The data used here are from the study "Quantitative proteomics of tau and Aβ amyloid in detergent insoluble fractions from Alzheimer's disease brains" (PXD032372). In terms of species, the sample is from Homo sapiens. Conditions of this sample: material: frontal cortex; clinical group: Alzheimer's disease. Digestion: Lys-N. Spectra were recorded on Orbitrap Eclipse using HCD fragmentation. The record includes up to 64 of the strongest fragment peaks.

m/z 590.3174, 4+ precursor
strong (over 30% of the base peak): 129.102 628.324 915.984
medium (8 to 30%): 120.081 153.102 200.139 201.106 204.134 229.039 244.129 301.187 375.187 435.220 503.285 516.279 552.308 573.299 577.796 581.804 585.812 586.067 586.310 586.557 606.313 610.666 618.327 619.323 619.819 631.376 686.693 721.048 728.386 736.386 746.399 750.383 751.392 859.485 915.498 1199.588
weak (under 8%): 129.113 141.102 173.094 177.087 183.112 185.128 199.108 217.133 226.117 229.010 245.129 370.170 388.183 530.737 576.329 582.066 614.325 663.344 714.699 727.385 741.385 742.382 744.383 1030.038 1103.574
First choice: KATPMPSRPSTTPFIDKKPTSA - 99%
Modifications: none; Formula: C104H172N28O32S; Theoretical neutral mass: 2357.2413 Da; Error: -0.3 ppm; Intensity explained: 48%; Bonds covered: 11 of 21; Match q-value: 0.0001; From protein: Microtubule-associated protein 4 (MAP4, P27816); Location: 890-911; Precursor neutral mass: 2357.240 Da; Order not fixed by the main ion series: K1-A2, P4-M5, P6-T11, P13-F14, P19-T20, S21-A22
Annotated peaks:
177.09	y2
375.19	y4
503.29	y5
631.38	y6
746.40	y7
859.49	y8
552.31	y10++
915.50	y17++
610.67	y17+++
686.69	y19+++
200.14	b2
301.19	b3
577.80	b11++
628.32	b12++
750.38	b14++
619.32	b17+++
728.39	y7-H2O
736.39	y14-H2O++
183.11	b2-NH3
619.82	b12-NH3++
741.39	b14-H2O++
585.81	p-H2O++++
586.07	p-NH3++++
173.09	AT internal
199.11	TP internal
217.13	PF-CO internal
244.13	DK internal
245.13	PF internal
120.08	imm. F
129.11	imm. R